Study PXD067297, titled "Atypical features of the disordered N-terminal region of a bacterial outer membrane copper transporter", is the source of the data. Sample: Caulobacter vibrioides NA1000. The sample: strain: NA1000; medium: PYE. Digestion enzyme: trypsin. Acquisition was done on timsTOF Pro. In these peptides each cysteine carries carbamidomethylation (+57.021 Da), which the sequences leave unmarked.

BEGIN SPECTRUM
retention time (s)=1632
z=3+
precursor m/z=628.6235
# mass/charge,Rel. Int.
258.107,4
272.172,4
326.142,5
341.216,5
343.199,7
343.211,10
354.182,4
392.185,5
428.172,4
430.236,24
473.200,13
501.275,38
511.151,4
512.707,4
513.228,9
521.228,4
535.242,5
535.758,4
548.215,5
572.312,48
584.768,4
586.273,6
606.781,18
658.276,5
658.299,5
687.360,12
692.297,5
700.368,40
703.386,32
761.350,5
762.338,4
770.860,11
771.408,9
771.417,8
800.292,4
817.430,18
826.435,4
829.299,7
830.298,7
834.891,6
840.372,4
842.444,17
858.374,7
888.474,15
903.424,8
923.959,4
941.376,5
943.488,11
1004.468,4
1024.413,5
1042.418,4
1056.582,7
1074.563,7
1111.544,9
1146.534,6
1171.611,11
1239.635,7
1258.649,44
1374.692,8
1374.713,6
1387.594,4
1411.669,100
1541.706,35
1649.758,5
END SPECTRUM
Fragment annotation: y2 at 272.172; b4-H2O at 326.142; y3 at 343.211; y4 at 430.236; y5 at 501.275; b5 at 511.151; y6 at 572.312; y14++ at 687.360; y7 at 700.368; y15-NH3++ at 762.338; y15++ at 770.860; y8 at 771.408; y16++ at 834.891; y9 at 842.444; b9 at 941.376; y10 at 943.488; b10-H2O at 1024.413; b10 at 1042.418; y11 at 1056.582; y13-H2O at 1258.649
Plausible peptides:
1. GSAQEPGYLTAAQAASAPR + a calcium ion in place of two protons (+37.947 Da) (site open)	0.90
Source protein: TonB-dependent receptor (CCNA_01859, A0A0H3C8C8) | Taxon: Caulobacter vibrioides | Neutral mass: 1882.849 Da